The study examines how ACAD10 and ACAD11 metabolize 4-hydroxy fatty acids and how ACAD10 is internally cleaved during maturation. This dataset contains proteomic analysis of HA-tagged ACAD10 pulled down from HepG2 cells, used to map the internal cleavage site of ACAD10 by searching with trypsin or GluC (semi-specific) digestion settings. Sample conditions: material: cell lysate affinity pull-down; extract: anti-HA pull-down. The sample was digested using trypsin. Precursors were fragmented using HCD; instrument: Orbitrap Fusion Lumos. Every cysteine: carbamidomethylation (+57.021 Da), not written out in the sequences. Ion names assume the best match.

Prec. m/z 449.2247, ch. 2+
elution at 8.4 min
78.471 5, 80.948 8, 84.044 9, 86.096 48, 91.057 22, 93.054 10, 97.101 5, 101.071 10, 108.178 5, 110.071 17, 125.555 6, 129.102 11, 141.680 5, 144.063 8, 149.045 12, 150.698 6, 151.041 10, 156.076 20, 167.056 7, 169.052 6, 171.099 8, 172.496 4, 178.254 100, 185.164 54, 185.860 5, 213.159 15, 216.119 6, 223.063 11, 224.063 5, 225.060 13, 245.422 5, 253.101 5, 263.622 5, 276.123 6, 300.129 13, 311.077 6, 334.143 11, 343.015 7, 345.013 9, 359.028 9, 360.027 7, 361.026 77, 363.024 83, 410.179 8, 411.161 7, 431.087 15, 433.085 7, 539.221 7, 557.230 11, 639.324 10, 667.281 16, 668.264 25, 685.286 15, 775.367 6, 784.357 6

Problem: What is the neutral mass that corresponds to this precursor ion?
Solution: With 1.00728 as the proton mass, (m/z − 1.00728) × 2 = 896.435 Da.

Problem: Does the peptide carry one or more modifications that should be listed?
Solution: Modifications to report: none.

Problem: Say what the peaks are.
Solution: 156.076 (y1 +H); 300.129 (y3 +GS); 557.230 (y5 +EQ); 685.286 (y6 +Q); 784.357 (y7 +V); 213.159 (b2 +LV); 410.179 (y4-H2O); 411.161 (y4-NH3); 539.221 (y5-H2O); 667.281 (y6-H2O); 668.264 (y6-NH3); 334.143 (y6-H2O++); 185.164 (a2); 84.044 (immonium E-H2O); 86.096 (immonium L/I); 101.071 (immonium Q); 110.071 (immonium H)

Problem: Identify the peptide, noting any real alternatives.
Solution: {"LVQEQGSH": 0.99}